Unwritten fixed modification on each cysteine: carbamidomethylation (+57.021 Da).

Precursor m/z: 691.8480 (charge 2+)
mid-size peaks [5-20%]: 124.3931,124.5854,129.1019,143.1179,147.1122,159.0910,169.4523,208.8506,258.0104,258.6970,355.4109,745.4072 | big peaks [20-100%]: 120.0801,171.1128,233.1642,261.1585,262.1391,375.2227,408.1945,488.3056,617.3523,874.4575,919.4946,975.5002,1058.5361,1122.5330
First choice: FLM[+15.9949]TEQELLDK
Est. probability: 0.99
PTMs: oxidation on M3 | Molecular formula: C61H99N13O21S | Intensity explained: 79% | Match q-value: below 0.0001 | Measured neutral mass: 1381.681 Da | Order not fixed by the main ion series: F1-L2
Annotated peaks: y1 (147.1122), y2 (262.1391), y3 (375.2227), y4 (488.3056), y5 (617.3523), y6 (745.4072), y7 (874.4575), y8 (975.5002), y9 (1122.5330), b2 (261.1585), b3 (408.1945), y1-H2O (129.1019), y9-CH4SO (1058.5361), a2 (233.1642), Imm-F (120.0801)

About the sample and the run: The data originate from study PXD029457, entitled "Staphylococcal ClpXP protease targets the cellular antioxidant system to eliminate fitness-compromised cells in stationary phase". Sample organism: Staphylococcus aureus. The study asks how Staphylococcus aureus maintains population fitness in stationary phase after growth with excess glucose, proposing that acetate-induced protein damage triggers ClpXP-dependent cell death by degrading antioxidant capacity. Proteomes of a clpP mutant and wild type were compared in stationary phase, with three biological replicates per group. Proteins were subjected to digestion with trypsin. The instrument used was Orbitrap Fusion Lumos.